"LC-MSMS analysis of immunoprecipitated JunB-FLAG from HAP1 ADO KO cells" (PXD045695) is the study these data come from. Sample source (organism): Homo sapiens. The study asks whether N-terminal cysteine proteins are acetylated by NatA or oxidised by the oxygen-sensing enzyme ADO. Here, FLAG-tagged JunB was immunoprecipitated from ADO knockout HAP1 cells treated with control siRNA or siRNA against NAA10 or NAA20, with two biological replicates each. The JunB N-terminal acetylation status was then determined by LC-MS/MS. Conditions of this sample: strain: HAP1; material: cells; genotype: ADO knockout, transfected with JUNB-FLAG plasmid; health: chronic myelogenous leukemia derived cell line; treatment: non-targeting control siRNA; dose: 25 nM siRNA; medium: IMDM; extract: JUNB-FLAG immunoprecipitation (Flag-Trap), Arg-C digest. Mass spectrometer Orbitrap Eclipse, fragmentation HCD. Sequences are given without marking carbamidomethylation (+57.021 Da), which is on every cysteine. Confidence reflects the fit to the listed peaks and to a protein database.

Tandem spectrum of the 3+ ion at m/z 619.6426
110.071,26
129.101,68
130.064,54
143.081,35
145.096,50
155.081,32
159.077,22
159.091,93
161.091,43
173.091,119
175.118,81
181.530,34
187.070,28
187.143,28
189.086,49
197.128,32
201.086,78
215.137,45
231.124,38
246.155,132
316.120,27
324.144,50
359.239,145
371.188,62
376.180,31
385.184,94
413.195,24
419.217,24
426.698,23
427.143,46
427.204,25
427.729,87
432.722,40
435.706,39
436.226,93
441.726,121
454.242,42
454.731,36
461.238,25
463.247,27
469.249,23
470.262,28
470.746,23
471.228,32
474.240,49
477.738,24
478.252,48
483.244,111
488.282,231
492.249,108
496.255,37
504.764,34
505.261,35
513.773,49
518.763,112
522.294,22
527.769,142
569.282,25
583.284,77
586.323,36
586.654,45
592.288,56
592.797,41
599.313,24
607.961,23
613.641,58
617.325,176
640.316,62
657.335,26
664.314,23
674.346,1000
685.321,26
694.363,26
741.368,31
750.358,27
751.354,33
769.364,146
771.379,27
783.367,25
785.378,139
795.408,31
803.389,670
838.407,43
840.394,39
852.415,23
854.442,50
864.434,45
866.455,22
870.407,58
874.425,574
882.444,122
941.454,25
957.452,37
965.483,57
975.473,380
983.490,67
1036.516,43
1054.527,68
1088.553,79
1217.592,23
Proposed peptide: STKHWELTAEGEEIAR 0.99
Modified residues: none | Elemental formula: C80H125N23O28 | Error: -0.3 ppm | Share of listed intensity explained: 78% | Source protein: Phenylalanine--tRNA ligase alpha subunit (FARSA, Q9Y285) | Location: 57-72 | Protein's organism: Homo sapiens | Observed mass: 1855.906 Da | Order not fixed by the main ion series: S1-T2, K3-H4
What each peak is: 110.071 -> imm H, 145.096 -> int(TA-CO), 155.081 -> int(TA-H2O), 159.077 -> int(EG-CO), 159.091 -> imm W, 161.091 -> a2, 173.091 -> int(TA), 175.118 -> y1, 187.070 -> int(EG), 187.143 -> int(LT-CO), 189.086 -> b2, 197.128 -> int(LT-H2O), 201.086 -> int(AE), 215.137 -> int(LT), 246.155 -> y2, 324.144 -> int(HW), 359.239 -> y3, 376.180 -> b6-H2O²⁺, 385.184 -> b6²⁺, 432.722 -> b7-H2O²⁺, 436.226 -> b4-H2O, 441.726 -> b7²⁺, 454.242 -> b4, 483.244 -> b8-H2O²⁺, 488.282 -> y4, 492.249 -> b8²⁺, 518.763 -> b9-H2O²⁺, 527.769 -> b9²⁺, 583.284 -> b10-H2O²⁺, 592.288 -> b10²⁺, 599.313 -> y5-H2O, 613.641 -> precursor-H2O³⁺, 617.325 -> y5, 640.316 -> b5, 674.346 -> y6, 685.321 -> b12²⁺, 741.368 -> a6, 751.354 -> b6-H2O, 769.364 -> b6, 785.378 -> y7-H2O, 803.389 -> y7, 864.434 -> b7-H2O, 874.425 -> y8, 882.444 -> b7, 957.452 -> y9-H2O, 965.483 -> b8-H2O, 975.473 -> y9, 983.490 -> b8, 1036.516 -> b9-H2O, 1054.527 -> b9, 1088.553 -> y10, 1217.592 -> y11